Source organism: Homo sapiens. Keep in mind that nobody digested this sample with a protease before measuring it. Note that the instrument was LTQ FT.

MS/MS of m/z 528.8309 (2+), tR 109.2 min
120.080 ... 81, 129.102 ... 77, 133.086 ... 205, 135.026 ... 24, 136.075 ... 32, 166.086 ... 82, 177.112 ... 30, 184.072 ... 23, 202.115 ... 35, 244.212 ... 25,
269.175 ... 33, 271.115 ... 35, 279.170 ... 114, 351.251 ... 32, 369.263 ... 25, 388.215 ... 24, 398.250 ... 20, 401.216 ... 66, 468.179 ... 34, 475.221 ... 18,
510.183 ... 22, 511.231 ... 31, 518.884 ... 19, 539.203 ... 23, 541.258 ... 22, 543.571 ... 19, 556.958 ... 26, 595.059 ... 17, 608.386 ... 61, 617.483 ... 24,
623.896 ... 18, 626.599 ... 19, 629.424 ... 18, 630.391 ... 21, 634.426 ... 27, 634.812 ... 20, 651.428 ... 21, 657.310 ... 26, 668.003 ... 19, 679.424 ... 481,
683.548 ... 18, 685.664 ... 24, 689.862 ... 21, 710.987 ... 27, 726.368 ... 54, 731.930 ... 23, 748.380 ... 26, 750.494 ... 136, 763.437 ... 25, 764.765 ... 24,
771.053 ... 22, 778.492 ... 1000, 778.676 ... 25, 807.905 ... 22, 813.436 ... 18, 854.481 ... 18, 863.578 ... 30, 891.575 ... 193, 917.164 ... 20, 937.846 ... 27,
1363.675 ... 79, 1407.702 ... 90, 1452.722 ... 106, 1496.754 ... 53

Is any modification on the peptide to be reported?
Negative.

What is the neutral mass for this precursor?
With 1.00728 as the proton mass, (m/z − 1.00728) × 2 = 1055.647 Da.

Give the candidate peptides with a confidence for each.
RQIPLAVLF
ID confidence: 99%
Not ruled out: nothing close

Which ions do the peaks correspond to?
120.080 (Imm-F), 166.086 (y1), 279.170 (y2), 398.250 (b3), 608.386 (b5), 651.428 (a6), 679.424 (b6), 750.494 (a7), 778.492 (b7), 863.578 (a8), 891.575 (b8)

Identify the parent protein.
Anion exchange protein 2 (SLC4A2, P04920), residues 1111 to 1119.

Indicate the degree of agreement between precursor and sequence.
Error in ppm: -1.8 (calculated m/z 528.8319).

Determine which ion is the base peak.
mz=778.492; ion=b7; description=the first 7 residues (RQIPLAV), charge 1+

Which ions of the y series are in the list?
y1 and y2.